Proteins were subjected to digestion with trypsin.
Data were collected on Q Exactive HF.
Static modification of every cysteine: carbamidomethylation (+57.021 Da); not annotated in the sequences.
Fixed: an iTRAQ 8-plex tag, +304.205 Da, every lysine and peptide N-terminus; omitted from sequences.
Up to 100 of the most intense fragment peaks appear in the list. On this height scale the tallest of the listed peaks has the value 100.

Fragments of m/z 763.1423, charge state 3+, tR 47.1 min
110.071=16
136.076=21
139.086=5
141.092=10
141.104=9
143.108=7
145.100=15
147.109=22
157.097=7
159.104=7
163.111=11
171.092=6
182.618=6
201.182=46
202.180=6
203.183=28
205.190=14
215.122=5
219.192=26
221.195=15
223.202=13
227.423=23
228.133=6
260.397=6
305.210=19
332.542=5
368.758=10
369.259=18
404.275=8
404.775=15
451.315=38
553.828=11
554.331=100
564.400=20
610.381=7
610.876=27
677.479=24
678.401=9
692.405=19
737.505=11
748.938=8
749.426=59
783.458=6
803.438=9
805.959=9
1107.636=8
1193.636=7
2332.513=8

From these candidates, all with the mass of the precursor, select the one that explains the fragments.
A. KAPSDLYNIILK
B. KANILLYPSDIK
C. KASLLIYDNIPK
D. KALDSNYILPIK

Result: A, KAPSDLYNIILK.

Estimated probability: 99%
Matched peaks:
* 451.315 = y1
* 564.400 = y2
* 677.479 = y3
* 737.505 = b1
* 369.259 = b1++
* 404.775 = b2++
* 1107.636 = b5
* 554.331 = b5++
* 610.876 = b6++
* 692.405 = b7++
* 749.426 = b8++
* 805.959 = b9++
* 228.133 = internal NI
* 136.076 = Imm-Y
* 305.210 = whole tag